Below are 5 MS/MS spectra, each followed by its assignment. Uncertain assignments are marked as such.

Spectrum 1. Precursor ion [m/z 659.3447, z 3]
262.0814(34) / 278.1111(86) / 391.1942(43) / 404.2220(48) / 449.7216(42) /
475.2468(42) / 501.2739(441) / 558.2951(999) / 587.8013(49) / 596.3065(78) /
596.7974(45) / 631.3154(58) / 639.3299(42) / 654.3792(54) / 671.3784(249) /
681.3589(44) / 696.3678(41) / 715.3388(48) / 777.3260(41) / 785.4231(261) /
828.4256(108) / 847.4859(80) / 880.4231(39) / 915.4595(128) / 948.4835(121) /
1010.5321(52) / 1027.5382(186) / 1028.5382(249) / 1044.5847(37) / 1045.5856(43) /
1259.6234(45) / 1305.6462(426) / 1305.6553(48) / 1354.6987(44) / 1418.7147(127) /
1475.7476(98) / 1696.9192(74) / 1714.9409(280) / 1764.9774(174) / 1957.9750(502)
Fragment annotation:
404.2220,y4
501.2739,y5 +P
558.2951,y6 +G
671.3784,y7 +I
785.4231,y8 +N
948.4835,y9 +Y
1714.9409,y16
262.0814,b2 +NM[Oxidation]
715.3388,b6
828.4256,b7 +I
915.4595,b8 +S
1028.5382,b9 +L
596.3065,b10(2+) +Y
1305.6462,b11 +N
1418.7147,b12 +I
1475.7476,b13 +G
1696.9192,y16-H2O
449.7216,b8-NH3(2+)
1010.5321,b9-H2O
278.1111,internal YN
391.1942,internal LYN
654.3792,internal PDKIIS
Match: NM[Oxidation]PDKIISLYNIGPAASR
Confidence: fairly confident, 90%
Other possibilities: NMP[Oxidation]DKIISLYNIGPAASR (doubtful, 5%)
Same sequence; the site is what is uncertain.

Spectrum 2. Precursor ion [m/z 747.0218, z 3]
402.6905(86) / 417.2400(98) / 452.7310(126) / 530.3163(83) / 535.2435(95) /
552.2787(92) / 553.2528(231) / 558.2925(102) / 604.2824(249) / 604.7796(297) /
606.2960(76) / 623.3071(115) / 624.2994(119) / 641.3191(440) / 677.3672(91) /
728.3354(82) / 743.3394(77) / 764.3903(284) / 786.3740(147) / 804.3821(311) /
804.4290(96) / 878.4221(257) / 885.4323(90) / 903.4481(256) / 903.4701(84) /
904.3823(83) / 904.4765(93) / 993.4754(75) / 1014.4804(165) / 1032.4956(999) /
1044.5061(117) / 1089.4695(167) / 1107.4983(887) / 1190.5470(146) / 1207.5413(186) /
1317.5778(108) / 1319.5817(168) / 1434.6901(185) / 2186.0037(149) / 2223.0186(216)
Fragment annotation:
417.2400,y4
764.3903,y7 +SM[Oxidation]L
1107.4983,y10 +N[Deamidated]NN
1434.6901,y13 +VEV
641.3191,b7
804.3821,b8 +Y
903.4481,b9 +V
1032.4956,b10 +E
552.2787,b6-H2O
553.2528,b6-NH3
623.3071,b7-H2O
624.2994,b7-NH3
786.3740,b8-H2O
885.4323,b9-H2O
1014.4804,b10-H2O
Match: QGPTSVAYVEVN[Deamidated]NNSM[Oxidation]LNVGK selected as M+1
Confidence: tentative, 40%
Other possibilities: QGPTSVAYVEVNN[Deamidated]NSM[Oxidation]LNVGK selected as M+1 (doubtful, 30%); none of these (doubtful, 30%)

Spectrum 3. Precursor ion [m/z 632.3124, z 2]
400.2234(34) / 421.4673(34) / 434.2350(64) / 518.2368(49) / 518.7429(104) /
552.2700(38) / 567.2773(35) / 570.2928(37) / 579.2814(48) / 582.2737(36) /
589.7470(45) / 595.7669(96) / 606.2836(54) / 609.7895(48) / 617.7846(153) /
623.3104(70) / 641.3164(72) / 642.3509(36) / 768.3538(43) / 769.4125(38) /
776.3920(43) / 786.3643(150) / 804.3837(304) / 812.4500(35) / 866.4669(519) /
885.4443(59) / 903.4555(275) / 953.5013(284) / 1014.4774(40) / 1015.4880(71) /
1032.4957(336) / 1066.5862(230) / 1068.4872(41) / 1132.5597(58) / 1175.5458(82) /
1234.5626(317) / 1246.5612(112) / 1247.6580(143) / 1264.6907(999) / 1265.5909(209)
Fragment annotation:
623.3104,y5
570.2928,b6
641.3164,b7 +A
804.3837,b8 +Y
903.4555,b9 +V
1032.4957,b10 +E
606.2836,y5-NH3
776.3920,y7-NH3
552.2700,b6-H2O
786.3643,b8-H2O
885.4443,b9-H2O
1014.4774,b10-H2O
1015.4880,b10-NH3
Match: QGPTSVAYVEVN
Confidence: fairly confident, 90%

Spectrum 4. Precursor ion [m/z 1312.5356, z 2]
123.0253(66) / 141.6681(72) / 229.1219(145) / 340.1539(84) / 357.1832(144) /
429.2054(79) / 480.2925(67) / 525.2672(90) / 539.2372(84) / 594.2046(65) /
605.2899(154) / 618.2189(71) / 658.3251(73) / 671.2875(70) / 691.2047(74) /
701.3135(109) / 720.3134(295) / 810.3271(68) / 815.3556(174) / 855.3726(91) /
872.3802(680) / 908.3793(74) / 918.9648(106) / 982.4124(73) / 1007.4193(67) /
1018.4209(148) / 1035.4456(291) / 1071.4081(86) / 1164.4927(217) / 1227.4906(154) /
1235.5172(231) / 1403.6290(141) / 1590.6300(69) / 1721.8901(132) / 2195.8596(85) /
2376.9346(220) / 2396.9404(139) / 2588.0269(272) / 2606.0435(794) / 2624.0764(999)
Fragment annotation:
429.2054,y4
701.3135,y7 +NGT
815.3556,y8 +N
872.3802,y9 +G
1035.4456,y10 +Y
1164.4927,y11 +E
1235.5172,y12 +A
605.2899,b6
720.3134,b7 +D
982.4124,b9 +FD
2195.8596,b20
1018.4209,y10-NH3
2376.9346,b22-H2O
Match: YGLDGVDFDDEYAEYGNNGTAQPN
Confidence: fairly confident, 90%

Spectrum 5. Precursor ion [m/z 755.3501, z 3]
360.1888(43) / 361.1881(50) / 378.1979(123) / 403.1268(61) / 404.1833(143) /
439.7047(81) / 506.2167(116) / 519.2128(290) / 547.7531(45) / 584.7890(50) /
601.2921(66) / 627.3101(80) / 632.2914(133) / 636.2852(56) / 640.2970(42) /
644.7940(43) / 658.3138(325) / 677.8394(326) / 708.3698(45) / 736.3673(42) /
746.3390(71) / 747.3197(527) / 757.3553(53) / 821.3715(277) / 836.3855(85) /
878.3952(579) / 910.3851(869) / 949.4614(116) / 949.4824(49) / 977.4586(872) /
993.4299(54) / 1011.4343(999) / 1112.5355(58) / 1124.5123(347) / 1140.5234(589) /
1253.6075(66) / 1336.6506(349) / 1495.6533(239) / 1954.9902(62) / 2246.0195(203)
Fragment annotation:
404.1833,y4
519.2128,y5 +D
632.2914,y6 +L
747.3197,y7 +N[Deamidated]
910.3851,y8 +Y
1011.4343,y9 +T
506.2167,y9(2+)
1124.5123,y10 +L
601.2921,b5
658.3138,b6 +G
821.3715,b7 +Y
878.3952,b8 +G
439.7047,b8(2+)
977.4586,b9 +V
1140.5234,b10 +Y
1253.6075,b11 +L
627.3101,b11(2+)
677.8394,b12(2+) +T
993.4299,y9-H2O
640.2970,b6-H2O
1336.6506,b12-H2O
949.4614,a9
1112.5355,a10
360.1888,internal YLT-H2O
378.1979,internal YLT
Match: RTVDEGYGVYLTYN[Deamidated]LDGGDR
Confidence: confident, 98%

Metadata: The digestion used trypsin. MS/MS on timsTOF Pro, fragmentation by CID.